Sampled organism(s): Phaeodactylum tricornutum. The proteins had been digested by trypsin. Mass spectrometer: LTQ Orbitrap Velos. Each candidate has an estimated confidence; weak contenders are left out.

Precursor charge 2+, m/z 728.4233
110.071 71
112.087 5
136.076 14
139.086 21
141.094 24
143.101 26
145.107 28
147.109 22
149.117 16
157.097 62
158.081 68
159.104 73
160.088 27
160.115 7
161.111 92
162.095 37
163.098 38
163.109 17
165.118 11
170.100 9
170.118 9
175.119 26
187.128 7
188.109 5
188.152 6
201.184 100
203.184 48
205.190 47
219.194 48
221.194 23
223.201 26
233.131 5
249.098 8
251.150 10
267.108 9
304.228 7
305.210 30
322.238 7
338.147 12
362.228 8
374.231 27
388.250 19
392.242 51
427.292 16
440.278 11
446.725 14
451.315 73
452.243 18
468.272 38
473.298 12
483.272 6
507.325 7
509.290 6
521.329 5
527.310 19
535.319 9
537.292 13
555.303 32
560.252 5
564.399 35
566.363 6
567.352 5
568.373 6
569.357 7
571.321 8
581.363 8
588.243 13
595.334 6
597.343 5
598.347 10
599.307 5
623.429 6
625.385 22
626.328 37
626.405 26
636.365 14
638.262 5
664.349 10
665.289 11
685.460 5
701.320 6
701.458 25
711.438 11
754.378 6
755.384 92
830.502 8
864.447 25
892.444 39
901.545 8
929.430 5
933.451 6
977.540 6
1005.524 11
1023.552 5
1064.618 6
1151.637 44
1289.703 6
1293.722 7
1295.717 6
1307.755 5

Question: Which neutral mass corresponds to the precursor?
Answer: 1454.832 Da, from (m/z − 1.00728) × 2.

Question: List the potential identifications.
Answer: [iTRAQ8plex]-SYAEHLK[iTRAQ8plex] - almost certain

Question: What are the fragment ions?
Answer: 110.071 H immonium, 136.076 Y immonium, 305.210 cleaved tag, 338.147 int(AEH), 392.242 b1, 446.725 b5^2+, 451.315 y1, 527.310 a2, 537.292 b2-H2O, 555.303 b2, 564.399 y2, 598.347 a3, 701.458 y3, 755.384 b4, 830.502 y4, 864.447 a5, 892.444 b5, 901.545 y5, 1005.524 b6

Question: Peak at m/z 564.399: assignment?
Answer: m/z 564.399: y2, the last 2 residues (LK), charge 1+.